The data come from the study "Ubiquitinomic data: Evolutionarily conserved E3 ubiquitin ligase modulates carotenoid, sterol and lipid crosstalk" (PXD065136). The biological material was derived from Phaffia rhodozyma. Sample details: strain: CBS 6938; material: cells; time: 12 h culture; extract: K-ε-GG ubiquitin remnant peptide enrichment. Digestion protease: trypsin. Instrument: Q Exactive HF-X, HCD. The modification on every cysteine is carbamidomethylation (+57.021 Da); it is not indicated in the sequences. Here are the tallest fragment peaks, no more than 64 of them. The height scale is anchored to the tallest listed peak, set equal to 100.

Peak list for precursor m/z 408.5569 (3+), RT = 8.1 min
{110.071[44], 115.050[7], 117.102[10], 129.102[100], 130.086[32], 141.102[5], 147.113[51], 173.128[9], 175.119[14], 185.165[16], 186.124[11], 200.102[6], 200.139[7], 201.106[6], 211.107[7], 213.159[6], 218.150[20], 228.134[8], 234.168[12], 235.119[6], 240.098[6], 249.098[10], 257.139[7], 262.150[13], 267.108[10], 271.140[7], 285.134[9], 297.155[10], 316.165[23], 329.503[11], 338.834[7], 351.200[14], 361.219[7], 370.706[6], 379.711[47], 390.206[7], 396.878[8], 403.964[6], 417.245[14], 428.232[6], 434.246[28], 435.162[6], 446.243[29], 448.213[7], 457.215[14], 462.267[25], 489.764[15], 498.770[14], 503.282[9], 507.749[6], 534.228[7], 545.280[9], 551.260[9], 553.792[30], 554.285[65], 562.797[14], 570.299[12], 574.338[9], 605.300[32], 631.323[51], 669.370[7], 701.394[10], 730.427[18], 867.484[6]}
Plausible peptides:
1. VQEHGVKPMAK	very strong
Elemental formula: C53H90N16O15S; Monoisotopic mass: 1222.6492 Da; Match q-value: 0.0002; Observed mass: 1222.649 Da; Residues whose order the peaks leave open: P8-M9
Peaks accounted for: 110.071 imm(H), 129.102 y1-H2O, 130.086 y1-NH3, 147.113 y1, 200.139 a2, 211.107 b2-NH3, 218.150 y2, 228.134 b2, 428.232 y4-H2O, 434.246 y8²⁺, 446.243 y4, 489.764 y9-H2O²⁺, 498.770 y9²⁺, 534.228 b5-NH3, 551.260 b5, 553.792 y10-H2O²⁺, 554.285 y10-NH3²⁺, 562.797 y10²⁺, 574.338 y5, 730.427 y7, 867.484 y8